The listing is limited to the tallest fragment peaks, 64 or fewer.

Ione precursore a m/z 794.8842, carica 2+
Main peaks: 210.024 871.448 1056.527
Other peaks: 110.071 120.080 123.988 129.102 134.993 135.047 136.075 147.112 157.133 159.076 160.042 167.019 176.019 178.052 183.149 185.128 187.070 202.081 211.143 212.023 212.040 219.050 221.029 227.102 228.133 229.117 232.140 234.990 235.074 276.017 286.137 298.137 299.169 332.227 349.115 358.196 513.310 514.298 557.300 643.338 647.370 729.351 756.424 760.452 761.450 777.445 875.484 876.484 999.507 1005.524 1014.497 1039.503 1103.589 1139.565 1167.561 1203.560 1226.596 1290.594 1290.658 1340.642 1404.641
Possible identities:
* ALNSM(+15.99)GQDLERPLE: 0.99
PTMs: oxidation on M5
Molecular formula: C65H109N19O25S
Calculated mass: 1587.7563 Da
Matched intensity: 40%
Backbone bonds with an ion: 10 of 13
Protein match: Desmoglein-1 (DSG1, Q02413)
Protein positions: 129-142
Taxon: Homo sapiens
Neutral mass: 1587.754 Da
Peptide ends: one end was not made by the enzyme
Assigned peaks:
157.133 → a2
185.128 → b2
299.169 → b3
349.115 → internal-NSM(+15.99)
358.196 → y3
514.298 → y4
643.338 → y5
756.424 → y6
871.448 → y7
999.507 → y8
1039.503 → y9-NH3
1056.527 → y9
1139.565 → y10-CH4SO
1203.560 → y10
1226.596 → y11-CH4SO
1290.594 → y11
1340.642 → y12-CH4SO
1404.641 → y12

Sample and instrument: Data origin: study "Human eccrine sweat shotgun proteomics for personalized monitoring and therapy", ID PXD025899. Origin (species): Homo sapiens. The peptides result from digestion with trypsin. MS/MS acquired on Q Exactive Plus. These are deconvoluted peaks, so an ion of higher charge, the precursor included, can appear at its 1+ m/z.